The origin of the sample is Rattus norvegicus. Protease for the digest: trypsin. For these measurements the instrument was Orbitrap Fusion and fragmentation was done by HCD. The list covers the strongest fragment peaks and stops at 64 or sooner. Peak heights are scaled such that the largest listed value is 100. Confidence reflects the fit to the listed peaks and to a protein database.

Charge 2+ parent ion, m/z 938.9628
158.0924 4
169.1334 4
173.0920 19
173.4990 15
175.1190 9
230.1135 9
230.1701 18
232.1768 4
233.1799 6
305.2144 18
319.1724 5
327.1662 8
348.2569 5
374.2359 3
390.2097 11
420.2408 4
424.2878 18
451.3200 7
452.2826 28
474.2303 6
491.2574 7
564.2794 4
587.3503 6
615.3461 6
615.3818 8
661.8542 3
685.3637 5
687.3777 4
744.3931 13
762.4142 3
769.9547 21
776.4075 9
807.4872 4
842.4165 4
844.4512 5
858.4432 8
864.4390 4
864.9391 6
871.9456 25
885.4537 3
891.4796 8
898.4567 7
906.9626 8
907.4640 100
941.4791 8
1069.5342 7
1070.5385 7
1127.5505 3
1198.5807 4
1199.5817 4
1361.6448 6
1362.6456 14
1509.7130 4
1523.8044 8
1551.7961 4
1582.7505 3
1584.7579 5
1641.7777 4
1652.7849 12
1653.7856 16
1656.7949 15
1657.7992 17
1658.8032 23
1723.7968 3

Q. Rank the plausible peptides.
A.
1) (+304.21)-FYEQM(+15.99)NGPVTAGSR	99%

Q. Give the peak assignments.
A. 175.1190 y1+, 319.1724 y3+, 390.2097 y4+, 491.2574 y5+, 687.3777 y7+, 858.4432 y9+, 452.2826 b1+, 615.3461 b2+, 744.3931 b3+, 158.0924 y1-NH3+, 474.2303 y5-NH3+, 941.4791 y10-CH4SO+, 1069.5342 y11-CH4SO+, 1198.5807 y12-CH4SO+, 1361.6448 y13-CH4SO+, 424.2878 a1+, 587.3503 a2+, 906.9626 parent-CH4SO++, 305.2144 whole tag, 1070.5385 y11-CH4SO+ M+1, 1199.5817 y12-CH4SO+ M+1